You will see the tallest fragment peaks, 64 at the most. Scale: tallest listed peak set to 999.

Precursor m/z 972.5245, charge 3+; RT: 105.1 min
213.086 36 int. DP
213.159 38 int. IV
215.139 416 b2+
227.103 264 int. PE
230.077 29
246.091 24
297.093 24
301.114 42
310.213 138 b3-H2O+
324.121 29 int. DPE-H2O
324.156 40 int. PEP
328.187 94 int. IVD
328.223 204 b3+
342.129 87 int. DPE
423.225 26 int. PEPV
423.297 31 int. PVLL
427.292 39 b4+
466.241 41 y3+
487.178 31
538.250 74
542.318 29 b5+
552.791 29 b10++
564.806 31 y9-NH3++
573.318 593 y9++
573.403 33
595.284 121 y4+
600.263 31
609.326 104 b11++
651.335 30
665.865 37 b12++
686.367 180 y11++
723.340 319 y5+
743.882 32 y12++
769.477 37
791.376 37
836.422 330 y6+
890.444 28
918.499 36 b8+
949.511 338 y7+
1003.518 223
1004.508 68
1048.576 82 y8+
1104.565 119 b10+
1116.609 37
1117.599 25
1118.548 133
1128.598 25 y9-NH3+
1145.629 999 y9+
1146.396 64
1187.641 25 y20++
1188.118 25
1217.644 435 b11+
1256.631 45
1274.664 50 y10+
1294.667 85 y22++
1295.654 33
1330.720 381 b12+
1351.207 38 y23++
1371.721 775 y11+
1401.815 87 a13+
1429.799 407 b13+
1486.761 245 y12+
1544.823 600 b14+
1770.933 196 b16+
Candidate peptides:
#1 TLIVDGYRGELLVDPEPVLLQEYQR: 99%
Modifications: none | Formula: C132H211N33O41 | Theoretical neutral mass: 2914.5440 Da | Intensity explained: 88% | From protein: Phosphoenolpyruvate-dependent phosphotransferase system (ptsP, P37177) | Order not shown by the fragments: T1-L2, G6-R8, G9-E10, Y23-R25

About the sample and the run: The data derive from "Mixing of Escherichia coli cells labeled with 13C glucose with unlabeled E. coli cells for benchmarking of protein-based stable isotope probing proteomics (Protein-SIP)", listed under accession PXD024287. Sample origin: Escherichia coli. Sample details: strain: K-12; material: cell pellet; medium: M9 minimal medium with glucose. Digestion: trypsin. Precursors were fragmented using HCD; instrument: Q Exactive Plus.